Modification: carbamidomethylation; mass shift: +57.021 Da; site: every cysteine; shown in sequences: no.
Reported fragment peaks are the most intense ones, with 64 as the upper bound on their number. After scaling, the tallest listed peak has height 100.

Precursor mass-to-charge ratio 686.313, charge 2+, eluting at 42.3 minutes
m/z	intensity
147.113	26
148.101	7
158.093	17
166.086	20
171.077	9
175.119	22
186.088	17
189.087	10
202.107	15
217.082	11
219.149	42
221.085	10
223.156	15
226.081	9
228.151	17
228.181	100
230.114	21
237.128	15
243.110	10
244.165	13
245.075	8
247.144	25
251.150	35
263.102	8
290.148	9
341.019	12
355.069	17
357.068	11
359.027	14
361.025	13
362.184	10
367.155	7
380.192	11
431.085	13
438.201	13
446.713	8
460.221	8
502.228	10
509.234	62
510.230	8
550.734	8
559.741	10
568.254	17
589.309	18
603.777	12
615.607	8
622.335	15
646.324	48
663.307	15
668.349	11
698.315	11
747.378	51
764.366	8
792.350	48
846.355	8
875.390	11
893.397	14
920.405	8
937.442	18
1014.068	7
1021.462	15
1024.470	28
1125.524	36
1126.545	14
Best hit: HLEEPGETQNAF
Chance of being right: 99%
Also possible: none close
Modifications: none
Chemical formula: C59H86N16O22
Theoretical neutral mass: 1370.6103 Da
Matched intensity: 28%
Cleavages seen: 9 of 11
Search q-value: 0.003
From protein: Secretogranin-1 (CHGB, P05060)
Order not fixed by the main ion series: H1-L2, P5-G6
Peak identities: y1 (166.086); b2 (251.150); b3 (380.192); b4 (509.234); b6 (663.307); b7 (792.350); b8 (893.397); b9 (1021.462); b10++ (568.254); b11++ (603.777); y8-NH3 (846.355); b3-H2O (362.184); b8-H2O (875.390); b8-H2O++ (438.201); b9-H2O++ (502.228); b10-NH3++ (559.741); a2 (223.156)

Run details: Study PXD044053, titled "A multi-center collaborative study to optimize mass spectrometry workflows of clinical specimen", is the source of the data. The sample material stems from Homo sapiens. Proteolysis was carried out with trypsin. Precursors were fragmented using HCD.